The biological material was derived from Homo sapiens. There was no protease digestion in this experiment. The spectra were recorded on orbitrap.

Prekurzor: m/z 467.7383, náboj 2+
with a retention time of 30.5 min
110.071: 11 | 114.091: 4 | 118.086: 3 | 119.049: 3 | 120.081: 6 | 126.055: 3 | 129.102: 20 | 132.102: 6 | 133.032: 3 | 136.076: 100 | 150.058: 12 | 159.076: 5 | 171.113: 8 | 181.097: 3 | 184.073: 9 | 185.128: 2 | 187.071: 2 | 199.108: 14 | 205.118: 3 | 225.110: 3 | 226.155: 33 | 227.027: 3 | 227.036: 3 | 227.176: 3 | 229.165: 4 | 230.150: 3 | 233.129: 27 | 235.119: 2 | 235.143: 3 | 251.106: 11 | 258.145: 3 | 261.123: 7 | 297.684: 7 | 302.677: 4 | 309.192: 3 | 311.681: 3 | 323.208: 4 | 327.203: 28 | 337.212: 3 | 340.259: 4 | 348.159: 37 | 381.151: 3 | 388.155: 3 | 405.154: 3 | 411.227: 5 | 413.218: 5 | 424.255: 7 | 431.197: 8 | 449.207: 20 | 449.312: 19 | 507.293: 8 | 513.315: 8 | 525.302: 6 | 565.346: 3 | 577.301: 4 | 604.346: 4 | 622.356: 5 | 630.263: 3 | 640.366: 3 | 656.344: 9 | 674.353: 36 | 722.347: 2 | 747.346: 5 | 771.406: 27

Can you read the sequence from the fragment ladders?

With a charge of 2+, the precursor at m/z 467.7383 amounts to 933.462 Da as a neutral molecule.

y series, read from the C-terminus, starting from water plus a proton (19.018):
y1 150.058: +131.040 = M
y2 251.106: +101.048 = T
y3 348.159: +97.053 = P
y4 449.207: +101.048 = T
y5 577.301: +128.094 = K
y6 674.353: +97.052 = P
y7 771.406: +97.053 = P
Last y -> MH+ (whole peptide): 163.06 = Y

Matched to YPPKTPTM, 933.463 Da calc.

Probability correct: 99%
Fragment ions: immonium Y (136.076), y1 (150.058), internal TP-CO (171.113), internal TP-H2O (181.097), internal TP (199.108), internal PK (226.155), internal KT (230.150), a2 (233.129), y2 (251.106), b2 (261.123), internal PKT-H2O (309.192), internal PPK (323.208), internal PKT (327.203), y3 (348.159), internal PPKT (424.255), y4-H2O (431.197), y4 (449.207), internal PKTPT (525.302), y5 (577.301), internal PPKTPT (622.356), y6-H2O (656.344), y6 (674.353), y7 (771.406)